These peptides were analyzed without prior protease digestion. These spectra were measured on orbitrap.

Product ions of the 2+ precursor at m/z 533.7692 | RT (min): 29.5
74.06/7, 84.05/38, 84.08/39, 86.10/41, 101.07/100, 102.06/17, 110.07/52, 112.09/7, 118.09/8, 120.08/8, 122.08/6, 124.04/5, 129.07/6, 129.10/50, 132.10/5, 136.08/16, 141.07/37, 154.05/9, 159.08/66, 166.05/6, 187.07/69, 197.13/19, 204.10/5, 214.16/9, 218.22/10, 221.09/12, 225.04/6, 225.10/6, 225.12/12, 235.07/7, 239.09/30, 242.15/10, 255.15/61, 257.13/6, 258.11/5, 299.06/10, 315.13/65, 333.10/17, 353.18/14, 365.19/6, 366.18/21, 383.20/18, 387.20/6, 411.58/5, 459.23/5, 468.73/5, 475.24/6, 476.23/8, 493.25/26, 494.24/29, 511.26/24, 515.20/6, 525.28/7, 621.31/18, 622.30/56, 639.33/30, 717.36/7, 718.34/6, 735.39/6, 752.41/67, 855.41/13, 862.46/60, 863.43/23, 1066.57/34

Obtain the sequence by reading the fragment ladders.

Taking the precursor at m/z 533.7692 with its charge of 2+, we get a neutral mass of 1065.524 Da.

y ions: C-terminus first, starting mass water plus a proton (19.018):
y1 118.09: +99.07 = V
y2 255.15: +137.06 = H
y3 383.20: +128.05 = Q
y4 511.26: +128.06 = Q
y5 639.33: +128.07 = Q
y6 752.41: +113.08 = L/I
MH+ exceeds the last y ion by 314.12, corresponding to a mass that would fit Q + W

From a start of one proton (1.007), the b ions read from the N-terminal end:
b(n) 187.07: +186.06 = a mass that would fit W, or A + D, or E + G
b(n) 315.13: +128.06 = Q

From these steps alone: [186.06 Da]QLQQQHV. Each L may be isoleucine.

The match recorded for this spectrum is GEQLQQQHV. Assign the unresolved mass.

Gap 186.06 -> GE (186.064)
The whole peptide comes to 1065.520 Da, against 1065.524 measured.

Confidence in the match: 99%
Ions assigned: 118.09 y1; 255.15 y2; 383.20 y3; 511.26 y4; 639.33 y5; 752.41 y6; 187.07 b2; 315.13 b3; 366.18 y3-NH3; 493.25 y4-H2O; 494.24 y4-NH3; 622.30 y5-NH3; 735.39 y6-NH3; 863.43 y7-NH3; 159.08 a2; 214.16 internal QL-CO; 242.15 internal QL; 257.13 internal QQ; 258.11 internal EQ; 84.05 imm. E-H2O; 86.10 imm. L/I; 101.07 imm. Q; 102.06 imm. E; 110.07 imm. H